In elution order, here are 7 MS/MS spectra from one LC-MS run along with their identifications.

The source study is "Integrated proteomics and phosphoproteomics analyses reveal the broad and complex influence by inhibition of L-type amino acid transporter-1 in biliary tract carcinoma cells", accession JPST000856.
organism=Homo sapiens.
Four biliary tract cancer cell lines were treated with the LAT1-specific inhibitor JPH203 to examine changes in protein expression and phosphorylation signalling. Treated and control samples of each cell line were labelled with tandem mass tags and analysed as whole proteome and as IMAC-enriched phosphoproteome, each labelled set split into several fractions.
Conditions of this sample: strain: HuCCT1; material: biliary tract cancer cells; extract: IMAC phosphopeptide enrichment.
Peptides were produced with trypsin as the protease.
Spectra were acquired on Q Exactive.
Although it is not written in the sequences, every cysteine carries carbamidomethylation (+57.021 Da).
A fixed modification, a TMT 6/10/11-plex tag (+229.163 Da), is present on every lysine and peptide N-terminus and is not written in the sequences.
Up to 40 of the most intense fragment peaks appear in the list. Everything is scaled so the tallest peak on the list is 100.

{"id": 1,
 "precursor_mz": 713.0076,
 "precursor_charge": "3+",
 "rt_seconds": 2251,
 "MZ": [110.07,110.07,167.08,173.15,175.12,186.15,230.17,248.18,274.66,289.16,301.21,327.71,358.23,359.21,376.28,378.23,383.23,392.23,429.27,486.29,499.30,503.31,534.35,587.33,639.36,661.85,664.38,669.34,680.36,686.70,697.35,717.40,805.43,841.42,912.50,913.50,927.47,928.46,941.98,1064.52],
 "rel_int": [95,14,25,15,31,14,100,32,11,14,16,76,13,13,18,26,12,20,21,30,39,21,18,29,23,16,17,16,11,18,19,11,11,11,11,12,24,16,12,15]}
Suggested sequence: AGAGM(+15.99)ITQHSSNAS(+79.97)PINR (95%)
Modified residues: oxidation on M5 and phosphorylation on S14; Calculated monoisotopic mass: 2135.9986 Da; Precursor mass error: +1.1 ppm; Species: Homo sapiens
Ion assignments: 175.12 -> y1; 289.16 -> y2; 499.30 -> y4; 301.21 -> b1; 358.23 -> b2; 429.27 -> b3; 486.29 -> b4; 639.36 -> y6-H3PO4; 927.47 -> y9-H3PO4; 1064.52 -> y10-H3PO4; 110.07 -> imm H; 230.17 -> tag ion

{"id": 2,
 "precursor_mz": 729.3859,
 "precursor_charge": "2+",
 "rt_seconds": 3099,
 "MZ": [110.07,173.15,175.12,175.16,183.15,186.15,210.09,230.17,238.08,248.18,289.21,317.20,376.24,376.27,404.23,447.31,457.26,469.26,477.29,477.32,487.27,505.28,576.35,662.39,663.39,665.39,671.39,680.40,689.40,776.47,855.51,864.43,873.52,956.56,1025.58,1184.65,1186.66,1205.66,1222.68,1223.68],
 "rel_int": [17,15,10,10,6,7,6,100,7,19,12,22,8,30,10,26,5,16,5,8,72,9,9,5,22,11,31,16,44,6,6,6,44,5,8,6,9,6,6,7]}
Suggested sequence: SST(+79.97)PLSEAK (99%)
Modified residues: phosphorylation on T3; Calculated monoisotopic mass: 1456.7580 Da; Precursor mass error: -0.5 ppm; Species: Homo sapiens
Ion assignments: 376.27 -> y1; 447.31 -> y2; 576.35 -> y3; 663.39 -> y4; 776.47 -> y5; 873.52 -> y6; 317.20 -> b1; 404.23 -> b2; 855.51 -> y6-H2O; 956.56 -> y7-H3PO4; 487.27 -> b3-H3PO4; 289.21 -> a1; 376.24 -> a2; 680.40 -> precursor-H3PO4^2+; 230.17 -> tag ion

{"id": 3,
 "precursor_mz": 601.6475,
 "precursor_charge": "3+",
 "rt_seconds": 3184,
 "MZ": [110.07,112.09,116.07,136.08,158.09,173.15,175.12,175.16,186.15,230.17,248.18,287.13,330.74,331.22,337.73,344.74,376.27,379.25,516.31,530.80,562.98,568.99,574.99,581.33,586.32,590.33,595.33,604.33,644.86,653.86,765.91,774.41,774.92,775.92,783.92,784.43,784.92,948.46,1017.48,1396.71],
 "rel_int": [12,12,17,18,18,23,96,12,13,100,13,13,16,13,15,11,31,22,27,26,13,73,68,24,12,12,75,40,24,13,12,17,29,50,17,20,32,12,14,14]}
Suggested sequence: TKS(+79.97)SSEEVLER (98%)
Modified residues: phosphorylation on S3; Calculated monoisotopic mass: 1801.9229 Da; Precursor mass error: -1.2 ppm; Species: Homo sapiens
Ion assignments: 175.12 -> y1; 516.31 -> y4; 948.46 -> y8; 331.22 -> b1; 344.74 -> b2^2+; 158.09 -> y1-NH3; 287.13 -> y2-NH3; 1017.48 -> y9-H3PO4; 379.25 -> b3-H3PO4^2+; 530.80 -> b6-H3PO4^2+; 595.33 -> b7-H3PO4^2+; 644.86 -> b8-H3PO4^2+; 568.99 -> precursor-H3PO4^3+; 112.09 -> imm R-NH3; 230.17 -> tag ion

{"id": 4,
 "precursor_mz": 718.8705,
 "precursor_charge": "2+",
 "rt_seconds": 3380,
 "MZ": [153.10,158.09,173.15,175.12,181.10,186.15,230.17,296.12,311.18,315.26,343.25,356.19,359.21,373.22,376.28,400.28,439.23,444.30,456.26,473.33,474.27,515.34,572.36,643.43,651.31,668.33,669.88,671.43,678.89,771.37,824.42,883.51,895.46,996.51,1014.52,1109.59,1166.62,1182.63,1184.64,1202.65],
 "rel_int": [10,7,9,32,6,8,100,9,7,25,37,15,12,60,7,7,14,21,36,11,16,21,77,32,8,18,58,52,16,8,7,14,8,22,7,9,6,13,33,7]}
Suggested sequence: LTAGVPDT(+79.97)PTR (99%)
Modified residues: phosphorylation on T8; Calculated monoisotopic mass: 1435.7275 Da; Precursor mass error: -0.7 ppm; Species: Homo sapiens
Ion assignments: 175.12 -> y1; 373.22 -> y3; 343.25 -> b1; 444.30 -> b2; 515.34 -> b3; 572.36 -> b4; 671.43 -> b5; 883.51 -> b7; 158.09 -> y1-NH3; 356.19 -> y3-NH3; 456.26 -> y4-H3PO4; 668.33 -> y6-H3PO4; 824.42 -> y8-H3PO4; 895.46 -> y9-H3PO4; 996.51 -> y10-H3PO4; 315.26 -> a1; 643.43 -> a5; 669.88 -> precursor-H3PO4^2+; 230.17 -> tag ion

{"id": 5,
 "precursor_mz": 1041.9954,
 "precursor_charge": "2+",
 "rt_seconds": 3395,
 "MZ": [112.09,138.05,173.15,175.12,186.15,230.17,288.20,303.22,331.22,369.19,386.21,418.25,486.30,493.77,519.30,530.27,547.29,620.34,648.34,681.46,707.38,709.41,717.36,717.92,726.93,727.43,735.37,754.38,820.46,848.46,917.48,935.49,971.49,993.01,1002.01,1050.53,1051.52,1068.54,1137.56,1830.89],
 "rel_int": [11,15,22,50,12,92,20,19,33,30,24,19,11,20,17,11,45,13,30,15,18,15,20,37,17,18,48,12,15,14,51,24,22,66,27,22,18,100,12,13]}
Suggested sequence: TSETSIS(+79.97)PPGSSIGSPNR (98%)
Modified residues: phosphorylation on S7; Calculated monoisotopic mass: 2081.9833 Da; Precursor mass error: -3.4 ppm; Species: Homo sapiens
Ion assignments: 175.12 -> y1; 386.21 -> y3; 530.27 -> y5; 971.49 -> y10; 1068.54 -> y11; 331.22 -> b1; 418.25 -> b2; 547.29 -> b3; 648.34 -> b4; 735.37 -> b5; 848.46 -> b6; 369.19 -> y3-NH3; 1050.53 -> y11-H2O; 1051.52 -> y11-NH3; 1137.56 -> y12-H3PO4; 717.36 -> b5-H2O; 917.48 -> b7-H3PO4; 303.22 -> a1; 519.30 -> a3; 620.34 -> a4; 707.38 -> a5; 820.46 -> a6; 993.01 -> precursor-H3PO4^2+; 112.09 -> imm R-NH3; 230.17 -> tag ion

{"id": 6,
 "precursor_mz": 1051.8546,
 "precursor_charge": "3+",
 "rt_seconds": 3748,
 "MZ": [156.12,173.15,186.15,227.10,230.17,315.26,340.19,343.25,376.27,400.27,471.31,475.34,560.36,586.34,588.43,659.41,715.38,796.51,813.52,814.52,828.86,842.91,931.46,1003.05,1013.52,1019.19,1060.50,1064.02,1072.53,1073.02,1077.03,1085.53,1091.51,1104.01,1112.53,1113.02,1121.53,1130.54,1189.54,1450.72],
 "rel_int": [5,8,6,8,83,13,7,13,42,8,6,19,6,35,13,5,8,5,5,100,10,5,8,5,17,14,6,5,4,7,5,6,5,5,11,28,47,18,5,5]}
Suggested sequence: LGADESEEEGRRGS(+79.97)LSNAGDPEIVK (90%); or LGADESEEEGRRGSLS(+79.97)NAGDPEIVK (10%)
Modified residues: phosphorylation on S14; Calculated monoisotopic mass: 3152.5393 Da; Precursor mass error: +0.9 ppm; Species: Homo sapiens
Ion assignments for the first candidate: 376.27 -> y1; 475.34 -> y2; 588.43 -> y3; 814.52 -> y5; 343.25 -> b1; 400.27 -> b2; 471.31 -> b3; 586.34 -> b4; 715.38 -> b5; 931.46 -> b7; 1060.50 -> b8; 1189.54 -> b9; 796.51 -> y5-H2O; 842.91 -> b14-H3PO4^2+; 1064.02 -> b19-H3PO4^2+; 1104.01 -> b19-H2O^2+; 1121.53 -> b20-H3PO4^2+; 315.26 -> a1; 1019.19 -> precursor-H3PO4^3+; 227.10 -> internal PE; 340.19 -> internal PEI; 230.17 -> tag ion

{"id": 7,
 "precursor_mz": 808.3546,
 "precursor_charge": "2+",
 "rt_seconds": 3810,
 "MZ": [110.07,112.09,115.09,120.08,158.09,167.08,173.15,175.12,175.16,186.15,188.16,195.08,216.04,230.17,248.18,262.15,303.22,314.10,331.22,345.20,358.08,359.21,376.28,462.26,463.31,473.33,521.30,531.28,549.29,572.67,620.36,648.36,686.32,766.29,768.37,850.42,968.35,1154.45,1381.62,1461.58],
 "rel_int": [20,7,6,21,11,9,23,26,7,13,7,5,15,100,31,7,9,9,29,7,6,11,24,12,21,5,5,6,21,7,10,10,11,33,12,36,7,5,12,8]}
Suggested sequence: TMSVSDFNY(+79.97)SR (98%)
Modified residues: phosphorylation on Y9; Calculated monoisotopic mass: 1614.6952 Da; Precursor mass error: -0.4 ppm; Species: Homo sapiens
Ion assignments: 175.12 -> y1; 262.15 -> y2; 766.29 -> y5; 968.35 -> y7; 1154.45 -> y9; 331.22 -> b1; 462.26 -> b2; 549.29 -> b3; 648.36 -> b4; 850.42 -> b6; 158.09 -> y1-NH3; 531.28 -> b3-H2O; 303.22 -> a1; 521.30 -> a3; 620.36 -> a4; 112.09 -> imm R-NH3; 120.08 -> imm F; 216.04 -> imm Y(ph); 230.17 -> tag ion